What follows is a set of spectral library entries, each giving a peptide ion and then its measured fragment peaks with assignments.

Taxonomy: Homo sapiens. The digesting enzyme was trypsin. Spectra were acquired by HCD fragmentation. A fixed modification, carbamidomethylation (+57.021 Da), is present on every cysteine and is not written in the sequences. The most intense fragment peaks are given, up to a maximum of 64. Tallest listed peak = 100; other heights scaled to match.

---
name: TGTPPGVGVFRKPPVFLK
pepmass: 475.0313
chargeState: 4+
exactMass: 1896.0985
productMz: [110.072, 113.071, 120.081, 129.102, 130.086, 131.081, 147.113, 153.102, 155.082, 159.076, 166.086, 171.113, 181.097, 185.165, 199.107, 199.180, 200.139, 201.123, 213.160, 214.118, 229.093, 232.129, 238.119, 260.124, 260.197, 328.186, 350.724, 407.264, 410.252, 410.503, 429.936, 431.512, 443.262, 445.267, 451.273, 469.782, 488.633, 493.239, 514.317, 546.667, 549.792, 550.287, 566.358, 603.392, 615.342, 615.829, 616.369, 641.378, 644.400, 671.886, 678.344, 683.921, 689.903, 690.405, 693.934, 697.921, 700.444, 721.380, 722.452, 722.944, 729.395, 746.444, 770.971, 841.497]
h: [13, 10, 35, 50, 30, 25, 43, 19, 21, 68, 11, 17, 16, 23, 8, 10, 8, 19, 12, 28, 8, 8, 8, 22, 18, 10, 8, 21, 30, 22, 8, 8, 8, 10, 9, 8, 10, 15, 100, 96, 10, 22, 11, 9, 24, 10, 9, 9, 48, 8, 9, 10, 9, 12, 13, 16, 13, 8, 41, 42, 21, 14, 91, 8]
ann: [null, null, "F immonium", "y1-H2O", "y1-NH3", "a2", "y1", null, "internal PG", "b2", null, "internal TP-CO", "internal TP-H2O", null, "internal TP", null, null, null, null, "internal GVG", null, "a3", null, "b3", "y2", null, "y6²⁺", "y3", "y15⁴⁺", "y15⁴⁺+i", "y11³⁺", null, null, null, null, null, null, "b6-H2O", "y14³⁺", "y15³⁺", null, null, "y9²⁺", "y5", null, null, null, null, "y11²⁺", null, null, null, null, null, "y12²⁺", null, "y6", null, "y13²⁺", null, null, null, "y14²⁺", null]
Est. probability: 99%

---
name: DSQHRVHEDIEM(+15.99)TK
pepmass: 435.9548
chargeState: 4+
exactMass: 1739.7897
productMz: [101.071, 102.055, 110.071, 129.102, 130.050, 130.086, 136.076, 147.113, 175.071, 180.102, 197.129, 201.123, 230.149, 248.161, 331.197, 347.698, 348.184, 352.160, 362.826, 368.831, 372.685, 379.697, 385.197, 387.686, 395.195, 397.193, 404.241, 414.877, 416.711, 419.716, 429.885, 430.708, 442.228, 460.240, 465.232, 473.248, 478.238, 487.243, 495.230, 499.262, 506.227, 507.584, 507.910, 508.254, 513.770, 521.264, 524.238, 542.595, 543.737, 552.744, 563.292, 563.786, 577.289, 586.296, 595.291, 609.287, 611.351, 612.275, 637.320, 673.806, 694.392, 725.363, 758.384, 771.306]
h: [8, 25, 32, 42, 8, 21, 17, 35, 12, 20, 7, 7, 6, 10, 9, 7, 26, 8, 7, 25, 20, 16, 7, 8, 14, 9, 21, 88, 17, 7, 6, 15, 18, 12, 13, 8, 17, 100, 22, 18, 17, 6, 8, 11, 8, 7, 23, 12, 14, 74, 9, 7, 8, 8, 7, 26, 29, 15, 8, 6, 8, 7, 14, 13]
ann: ["Q immonium", "E immonium", "H immonium", "y1-H2O", null, "y1-NH3", null, "y1", "a2", null, null, null, "y2-H2O", "y2", "y3-CH4SO", null, null, null, null, "b9³⁺", null, null, null, null, "y3", null, null, null, null, null, null, "b7²⁺", null, "y4-CH4SO", null, null, null, null, "b8²⁺", null, "y4-H2O", null, null, null, null, null, "y4", "y13³⁺", "b9-H2O²⁺", "b9²⁺", null, null, null, null, null, "b10²⁺", null, null, "y5", "b11²⁺", null, null, null, null]
Est. probability: 99%